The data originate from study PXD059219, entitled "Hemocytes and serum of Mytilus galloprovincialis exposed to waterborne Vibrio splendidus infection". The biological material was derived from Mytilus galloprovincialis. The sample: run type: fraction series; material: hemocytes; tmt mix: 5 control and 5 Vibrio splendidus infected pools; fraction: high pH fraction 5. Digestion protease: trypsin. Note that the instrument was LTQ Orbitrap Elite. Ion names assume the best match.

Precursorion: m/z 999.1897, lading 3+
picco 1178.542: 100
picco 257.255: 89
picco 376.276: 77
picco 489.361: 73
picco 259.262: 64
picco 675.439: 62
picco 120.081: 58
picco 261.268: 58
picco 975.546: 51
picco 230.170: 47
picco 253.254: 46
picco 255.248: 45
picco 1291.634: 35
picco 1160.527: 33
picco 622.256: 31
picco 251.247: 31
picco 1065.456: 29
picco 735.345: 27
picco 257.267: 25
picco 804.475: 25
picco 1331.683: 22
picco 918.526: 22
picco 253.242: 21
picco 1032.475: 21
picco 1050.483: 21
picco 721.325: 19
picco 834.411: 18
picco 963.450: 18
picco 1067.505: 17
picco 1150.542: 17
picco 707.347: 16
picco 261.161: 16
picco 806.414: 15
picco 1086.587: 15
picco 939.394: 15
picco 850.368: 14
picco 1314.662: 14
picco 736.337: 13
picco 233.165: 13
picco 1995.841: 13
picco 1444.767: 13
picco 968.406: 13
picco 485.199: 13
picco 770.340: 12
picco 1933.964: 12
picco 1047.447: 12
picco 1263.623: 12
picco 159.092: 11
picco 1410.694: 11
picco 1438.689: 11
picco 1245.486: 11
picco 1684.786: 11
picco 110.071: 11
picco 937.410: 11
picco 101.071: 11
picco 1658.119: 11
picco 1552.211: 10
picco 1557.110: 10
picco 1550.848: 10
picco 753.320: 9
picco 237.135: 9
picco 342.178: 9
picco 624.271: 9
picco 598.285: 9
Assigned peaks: y1 at 376.276, y2 at 489.361, y3 at 675.439, y4 at 804.475, y5 at 918.526, y6 at 975.546, y10 at 1331.683, y11 at 1444.767, b6 at 598.285, b7 at 735.345, b8 at 834.411, b9 at 963.450, b10 at 1050.483, b11 at 1178.542, b12 at 1291.634, b13 at 1438.689, y7-NH3 at 1086.587, y10-NH3 at 1314.662, b10-H2O at 1032.475, b11-H2O at 1160.527, a7 at 707.347, a8 at 806.414, a11 at 1150.542, a13 at 1410.694, internal-LF-CO at 233.165, internal-HV at 237.135, internal-LF at 261.161, internal-IGGN at 342.178, internal-PSGQD at 485.199, internal-PSGQDH at 622.256, Q immonium at 101.071, H immonium at 110.071, F immonium at 120.081, W immonium at 159.092, intact tag at 230.170
Proposed peptide: IPSGQDHVESQLFLIGGNQGNEWLK[TMT6plex]
Confidence in the match: very high
Alternative assignments: none
Modifications: a TMT 6/10/11-plex tag on K25; Molecular formula: C131[13C]4H208N35[15N]O41; Monoisotopic mass: 2994.5402 Da; Error: +2.4 ppm; Backbone bonds with an ion: 16 of 24; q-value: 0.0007; Order taken from the database: I1-D6, G16-Q19